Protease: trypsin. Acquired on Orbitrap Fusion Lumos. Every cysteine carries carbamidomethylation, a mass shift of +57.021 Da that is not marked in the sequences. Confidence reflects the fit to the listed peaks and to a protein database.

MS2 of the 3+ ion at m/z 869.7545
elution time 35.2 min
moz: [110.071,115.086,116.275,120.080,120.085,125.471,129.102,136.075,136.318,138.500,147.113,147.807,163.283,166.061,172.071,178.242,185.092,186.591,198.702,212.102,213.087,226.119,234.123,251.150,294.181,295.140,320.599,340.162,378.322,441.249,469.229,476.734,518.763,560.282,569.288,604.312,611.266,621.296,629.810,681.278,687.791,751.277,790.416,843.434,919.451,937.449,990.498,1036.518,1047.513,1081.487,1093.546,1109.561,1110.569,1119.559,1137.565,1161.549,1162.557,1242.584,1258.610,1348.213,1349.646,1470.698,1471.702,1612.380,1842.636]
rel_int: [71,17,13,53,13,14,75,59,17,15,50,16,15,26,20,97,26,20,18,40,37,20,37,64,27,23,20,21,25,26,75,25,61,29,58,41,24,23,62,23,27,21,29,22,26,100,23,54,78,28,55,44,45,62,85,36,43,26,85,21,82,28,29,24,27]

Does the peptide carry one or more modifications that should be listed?
No reportable modification.

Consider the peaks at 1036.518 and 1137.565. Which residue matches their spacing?
Here the gap is 101.047, a match for threonine (T) with its residue mass of 101.048.

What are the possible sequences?
IHNTRGEEVTPDPNGAESVYFFK
Reliability: 99%
Alternative assignments: none found

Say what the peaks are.
937.449 = b8, 1258.610 = y11, 1137.565 = b10, 1349.646 = b12, 1047.513 = y9, 469.229 = b8++, 129.102 = y1-H2O, 110.071 = imm. H, 251.150 = b2, 1119.559 = b10-H2O, 629.810 = y11++, 518.763 = b9++, 136.075 = imm. Y, 569.288 = b10++, 1036.518 = b9, 120.080 = imm. F, 147.113 = y1, 1162.557 = y10 13C, 604.312 = y4, 212.102 = PN internal, 213.087 = PD internal, 1161.549 = y10, 790.416 = y6, 560.282 = b10-H2O++, 1471.702 = y13 13C, 1470.698 = y13, 294.181 = y2, 185.092 = PD-CO internal, 441.249 = y3, 919.451 = y7, 990.498 = y8, 621.296 = y11-NH3++, 340.162 = PNGA internal, 172.071 = NG internal

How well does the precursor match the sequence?
theoretical_mz=869.7540; error=+0.6 ppm.

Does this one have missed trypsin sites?
It contains 1, located after R5.